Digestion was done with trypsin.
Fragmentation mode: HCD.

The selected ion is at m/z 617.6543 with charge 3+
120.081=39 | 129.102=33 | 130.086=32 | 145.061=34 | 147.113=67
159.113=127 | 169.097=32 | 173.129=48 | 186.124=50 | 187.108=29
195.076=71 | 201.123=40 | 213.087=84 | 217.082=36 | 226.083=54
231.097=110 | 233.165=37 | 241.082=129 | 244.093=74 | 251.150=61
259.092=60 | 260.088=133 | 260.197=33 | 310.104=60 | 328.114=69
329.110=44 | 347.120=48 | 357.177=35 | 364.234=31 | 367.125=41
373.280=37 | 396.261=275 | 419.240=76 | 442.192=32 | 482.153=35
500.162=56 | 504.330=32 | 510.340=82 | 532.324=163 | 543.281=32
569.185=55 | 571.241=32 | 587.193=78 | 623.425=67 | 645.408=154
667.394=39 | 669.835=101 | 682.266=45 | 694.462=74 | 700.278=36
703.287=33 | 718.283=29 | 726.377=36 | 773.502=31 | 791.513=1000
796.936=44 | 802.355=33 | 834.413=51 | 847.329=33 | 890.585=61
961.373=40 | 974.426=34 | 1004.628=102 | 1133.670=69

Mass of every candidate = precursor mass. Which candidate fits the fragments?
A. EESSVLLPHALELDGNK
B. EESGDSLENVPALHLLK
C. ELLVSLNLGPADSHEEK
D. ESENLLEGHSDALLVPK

Choice B, EESGDSLENVPALHLLK. b and y ions matched to peaks: 3 for A, 17 for B, 1 for C and 2 for D.

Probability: 99%
Annotation: 791.51 is y7; 396.26 is y7^2; 532.32 is int(PALHL); 645.41 is int(PALHLL); 260.09 is int(SGD); 241.08 is b2-18; 231.10 is a2; 1004.63 is y9; 510.34 is y4; 587.19 is b6-18; 419.24 is int(PALH); 244.09 is int(EN); 694.46 is y6; 1133.67 is y10; 328.11 is b3-18; 623.43 is y5; 147.11 is y1; 890.59 is y8; 251.15 is int(LH); 259.09 is b2; 500.16 is b5-18; 226.08 is int(EN-18); 173.13 is int(SL-28); 347.12 is int(SGDS); 796.94 is y15^2; 961.37 is b9; 201.12 is int(SL); 667.39 is y12^2; 373.28 is y3; 700.28 is b7-18; 217.08 is int(ES); 357.18 is int(LEN); 145.06 is int(SG); 847.33 is b8; 129.10 is y1-18; 260.20 is y2; 169.10 is int(PA); 130.09 is y1-17; 364.23 is int(LHL); 718.28 is b7